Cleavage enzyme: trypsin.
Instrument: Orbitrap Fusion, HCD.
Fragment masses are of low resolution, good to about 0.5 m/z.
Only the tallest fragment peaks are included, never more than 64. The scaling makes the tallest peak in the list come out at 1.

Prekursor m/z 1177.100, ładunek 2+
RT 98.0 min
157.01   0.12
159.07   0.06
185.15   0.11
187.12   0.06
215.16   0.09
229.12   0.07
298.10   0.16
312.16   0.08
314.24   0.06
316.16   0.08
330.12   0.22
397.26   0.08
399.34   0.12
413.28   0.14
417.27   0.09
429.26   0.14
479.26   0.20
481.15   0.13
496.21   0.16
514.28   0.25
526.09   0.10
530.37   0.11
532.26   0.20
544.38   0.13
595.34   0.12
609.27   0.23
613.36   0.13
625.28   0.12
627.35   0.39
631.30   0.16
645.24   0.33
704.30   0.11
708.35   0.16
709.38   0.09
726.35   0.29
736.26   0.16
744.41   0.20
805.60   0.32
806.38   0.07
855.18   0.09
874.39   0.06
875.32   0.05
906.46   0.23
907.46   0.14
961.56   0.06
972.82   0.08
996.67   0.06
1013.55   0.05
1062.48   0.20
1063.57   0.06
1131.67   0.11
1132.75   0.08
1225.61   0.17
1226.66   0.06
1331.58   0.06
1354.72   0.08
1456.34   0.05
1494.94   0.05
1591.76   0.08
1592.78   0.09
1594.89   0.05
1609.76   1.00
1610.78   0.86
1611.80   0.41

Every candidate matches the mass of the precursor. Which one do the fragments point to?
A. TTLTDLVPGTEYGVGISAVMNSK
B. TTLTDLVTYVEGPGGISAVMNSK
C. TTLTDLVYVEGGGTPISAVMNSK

Option A: TTLTDLVPGTEYGVGISAVMNSK. Matched b and y ion counts: 15 for A, 12 for B and 11 for C.

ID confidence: almost certain, 99%
Fragment assignments: y4 = 479.26 | y7 +SAV = 736.26 | y9 +GI = 906.46 | y11 +GV = 1062.48 | y12 +Y = 1225.61 | y12 2+ = 613.36 | y13 +E = 1354.72 | y16 +PGT = 1609.76 | y16 2+ = 805.60 | y17 2+ +V = 855.18 | b3 +TTL = 316.16 | b4 +T = 417.27 | b5 +D = 532.26 | b6 +L = 645.24 | b7 +V = 744.41 | y3-H2O = 330.12 | y6-H2O = 631.30 | y16-H2O = 1591.76 | y16-NH3 = 1592.78 | b2-H2O = 185.15 | b3-H2O = 298.10 | b4-H2O = 399.34 | b5-H2O = 514.28 | b6-H2O = 627.35 | b7-H2O = 726.35 | b13-NH3 = 1331.58 | y9 13C = 907.46 | y11 13C = 1063.57 | y12 13C = 1226.66 | y16 13C = 1610.78